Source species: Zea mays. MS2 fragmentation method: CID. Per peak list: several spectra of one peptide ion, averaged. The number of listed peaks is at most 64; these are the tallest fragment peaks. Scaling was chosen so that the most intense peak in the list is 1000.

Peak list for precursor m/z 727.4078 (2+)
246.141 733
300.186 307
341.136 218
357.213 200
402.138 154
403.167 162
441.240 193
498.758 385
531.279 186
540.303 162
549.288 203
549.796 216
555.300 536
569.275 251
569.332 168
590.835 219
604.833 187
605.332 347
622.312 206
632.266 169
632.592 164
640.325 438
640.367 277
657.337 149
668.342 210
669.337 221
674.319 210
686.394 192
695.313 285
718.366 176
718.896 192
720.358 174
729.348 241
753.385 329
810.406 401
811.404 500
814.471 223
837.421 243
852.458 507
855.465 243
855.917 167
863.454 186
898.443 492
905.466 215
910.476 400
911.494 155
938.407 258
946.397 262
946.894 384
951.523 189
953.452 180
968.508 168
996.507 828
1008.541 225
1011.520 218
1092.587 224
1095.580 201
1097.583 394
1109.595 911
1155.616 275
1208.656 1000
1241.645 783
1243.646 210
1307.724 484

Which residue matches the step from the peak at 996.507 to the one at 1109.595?
Taking the difference yields 113.088, in agreement with leucine or isoleucine (L/I), residue mass 113.084.

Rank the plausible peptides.
#1 VISGPGEKPMIVVQ (prob. 0.99)

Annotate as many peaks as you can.
  246.14 y2
  300.19 b3
  357.21 b4
  498.76 b10++
  540.30 y10-H2O++
  555.30 b11++
  604.83 b12++
  622.31 b7-H2O
  640.33 b7
  686.39 y6
  718.90 parent-NH3++
  814.47 y7
  968.51 a10
  996.51 b10
  1097.58 y10
  1109.60 b11
  1208.66 b12
  1241.65 y12
  1307.72 b13

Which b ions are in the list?
b3, b4, b7, b10, b11, b12 and b13.